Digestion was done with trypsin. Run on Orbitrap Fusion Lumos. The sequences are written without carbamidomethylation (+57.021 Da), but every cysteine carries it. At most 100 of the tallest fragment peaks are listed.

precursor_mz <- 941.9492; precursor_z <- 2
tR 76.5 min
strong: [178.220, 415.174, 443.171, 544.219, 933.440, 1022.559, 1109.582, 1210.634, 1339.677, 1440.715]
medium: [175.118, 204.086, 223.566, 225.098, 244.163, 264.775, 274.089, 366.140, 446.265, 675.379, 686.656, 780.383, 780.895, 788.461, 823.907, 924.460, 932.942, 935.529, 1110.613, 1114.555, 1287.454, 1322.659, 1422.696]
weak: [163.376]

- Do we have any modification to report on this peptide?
  No, none to report.

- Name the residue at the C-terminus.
  R (arginine).

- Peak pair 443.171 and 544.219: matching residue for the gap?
  It works out to 101.048, which fits threonine (T) (residue mass 101.048).

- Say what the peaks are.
  - 175.12: y1
- 446.27: y4
- 675.38: y6
- 788.46: y7
- 935.53: y8
- 1022.56: y9
- 1109.58: y10
- 1210.63: y11
- 1339.68: y12
- 1440.72: y13
- 443.17: b4
- 544.22: b5
- 1322.66: y12-NH3
- 1422.70: y13-H2O
- 780.38: y14-H2O++
- 780.90: y14-NH3++
- 823.91: y15-H2O++
- 415.17: a4
- 932.94: precursor-H2O++
- 933.44: precursor-NH3++
- 225.10: internal SH

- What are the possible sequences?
  #1 MSSHTETSSFLQTLTGR [very high, 99%]

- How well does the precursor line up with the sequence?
  The error is -2.8 ppm relative to the theoretical m/z of 941.9518.

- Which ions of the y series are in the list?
  y1, y4, y6, y7, y8, y9, y10, y11, y12 and y13.

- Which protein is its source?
  Dedicator of cytokinesis protein 7 (DOCK7, Q96N67), residues 962 to 978.

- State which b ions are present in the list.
  b4 and b5.